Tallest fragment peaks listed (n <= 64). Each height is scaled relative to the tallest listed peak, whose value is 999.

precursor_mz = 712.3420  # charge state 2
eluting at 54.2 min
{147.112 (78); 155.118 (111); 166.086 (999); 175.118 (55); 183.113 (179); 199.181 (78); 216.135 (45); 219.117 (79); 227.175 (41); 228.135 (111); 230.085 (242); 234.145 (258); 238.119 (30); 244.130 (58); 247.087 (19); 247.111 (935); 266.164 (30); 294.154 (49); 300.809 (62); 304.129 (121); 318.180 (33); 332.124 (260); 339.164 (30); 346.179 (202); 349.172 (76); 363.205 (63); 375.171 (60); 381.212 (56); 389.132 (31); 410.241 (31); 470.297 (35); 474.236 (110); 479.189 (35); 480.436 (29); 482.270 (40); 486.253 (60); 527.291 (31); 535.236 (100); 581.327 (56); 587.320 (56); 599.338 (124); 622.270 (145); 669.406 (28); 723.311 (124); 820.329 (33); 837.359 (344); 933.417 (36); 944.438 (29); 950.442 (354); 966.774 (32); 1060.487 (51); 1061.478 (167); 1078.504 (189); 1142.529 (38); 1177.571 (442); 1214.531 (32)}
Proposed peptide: VM[+15.9949]VQINTSGEDSK
Confidence: confident, 99%
Monoisotopic mass: 1422.6661 Da | Backbone bonds with an ion: 10 of 12 | From protein: Pyridoxal phosphate homeostasis protein (Plpbp, A0ABK0LN13) | Protein positions: 141-153 | Organism: Rattus norvegicus | Measured neutral mass: 1422.669 Da | Order not fixed by the main ion series: V1-M2, G9-E10
Explained peaks: 147.11: y1 | 234.15: y2 | 349.17: y3 | 535.24: y5 | 622.27: y6 | 723.31: y7 | 837.36: y8 | 950.44: y9 | 1078.50: y10 | 1177.57: y11 | 247.11: b2 | 346.18: b3 | 474.24: b4 | 587.32: b5 | 216.14: y2-H2O | 820.33: y8-NH3 | 933.42: y9-NH3 | 1060.49: y10-H2O | 1061.48: y10-NH3 | 183.11: b2-CH4SO | 410.24: b4-CH4SO | 219.12: a2 | 318.18: a3 | 228.14: int(VQ) | 375.17: int(M[+15.9949]VQ) | 389.13: int(SGED)

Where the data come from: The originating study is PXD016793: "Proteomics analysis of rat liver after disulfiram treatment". organism=Rattus norvegicus. The study asks how long-term dietary disulfiram changes the liver proteome in relation to its anti-obesity effects. Male Sprague-Dawley rats were fed standard diet alone or supplemented with a low or high dose of disulfiram for 12 weeks (8 per group). Livers were analysed by label-free proteomics. Sample conditions: strain: Sprague-Dawley; material: liver; treatment: none (standard diet alone); dose: 0 mg/kg body weight; medium: standard diet; time: 12 weeks. Proteins were digested with trypsin. Acquired on Q Exactive with HCD.